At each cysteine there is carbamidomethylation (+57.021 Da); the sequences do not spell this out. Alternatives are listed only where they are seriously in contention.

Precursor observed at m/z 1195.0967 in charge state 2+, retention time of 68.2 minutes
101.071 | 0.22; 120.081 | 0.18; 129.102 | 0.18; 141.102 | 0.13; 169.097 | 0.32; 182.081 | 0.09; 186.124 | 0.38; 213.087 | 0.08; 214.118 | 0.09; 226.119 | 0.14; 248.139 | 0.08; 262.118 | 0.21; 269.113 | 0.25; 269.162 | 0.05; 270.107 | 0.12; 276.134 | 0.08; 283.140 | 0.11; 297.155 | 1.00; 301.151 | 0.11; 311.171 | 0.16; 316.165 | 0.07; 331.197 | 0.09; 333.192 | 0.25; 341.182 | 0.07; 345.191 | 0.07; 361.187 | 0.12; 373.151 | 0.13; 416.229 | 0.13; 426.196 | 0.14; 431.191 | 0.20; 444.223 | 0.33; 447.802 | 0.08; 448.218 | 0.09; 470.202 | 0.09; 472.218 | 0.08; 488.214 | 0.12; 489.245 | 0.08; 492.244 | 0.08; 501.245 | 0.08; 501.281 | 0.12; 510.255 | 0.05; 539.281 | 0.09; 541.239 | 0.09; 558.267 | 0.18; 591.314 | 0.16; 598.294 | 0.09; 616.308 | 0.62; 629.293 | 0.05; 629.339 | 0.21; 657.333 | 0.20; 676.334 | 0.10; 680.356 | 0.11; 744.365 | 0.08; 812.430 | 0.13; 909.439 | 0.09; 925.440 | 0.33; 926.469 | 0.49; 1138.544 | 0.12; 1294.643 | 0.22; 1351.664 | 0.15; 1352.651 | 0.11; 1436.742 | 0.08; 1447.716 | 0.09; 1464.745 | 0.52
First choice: KGPAFDPVNPDGVGLPAQFGGVSY
Certainty: confident, 99%
Alternatives: none in contention
Mods: none
Theoretical neutral mass: 2388.1750 Da
Error: +1.6 ppm
Matched intensity: 74%
Measured neutral mass: 2388.179 Da
Peptide ends: one end was not made by the enzyme
Order not fixed by the main ion series: K1-G2, P3-F5, P7-V8, P10-D11, P16-Q18, F19-V22
Marked peaks: 101.071 -> Imm-Q | 120.081 -> Imm-F | 169.097 -> b2-17 | 182.081 -> y1 | 186.124 -> b2 | 213.087 -> internal DP | 214.118 -> internal VN | 226.119 -> internal GPA | 248.139 -> internal QF-28 | 262.118 -> internal FGG | 269.113 -> y2 | 270.107 -> internal PDG | 276.134 -> internal QF | 297.155 -> internal PAQ | 301.151 -> internal GGVS | 311.171 -> internal PVN | 316.165 -> internal PAF | 361.187 -> internal FGGV | 426.196 -> internal DPVN | 431.191 -> internal PAFD | 444.223 -> internal PAQF | 501.245 -> internal PAQFG | 501.281 -> b5 | 539.281 -> internal PDGVGL | 558.267 -> internal PAQFGG | 598.294 -> b12^2 | 616.308 -> b6 | 629.293 -> y6 | 676.334 -> b14^2 | 812.430 -> b8 | 909.439 -> b9-17 | 925.440 -> y9 | 926.469 -> b9 | 1138.544 -> b11 | 1294.643 -> b13 | 1351.664 -> b14 | 1436.742 -> a15 | 1447.716 -> b15-17 | 1464.745 -> b15

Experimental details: The material is from Synechococcus elongatus PCC 7942 = FACHB-805. The sample: strain: PCC 7942; material: isolated thylakoid membranes; genotype: wild type; medium: BG11; treatment: growth light (40 µmol photons m-2 s-1); time: 14 days. Protease: trypsin. The instrument used was Q Exactive.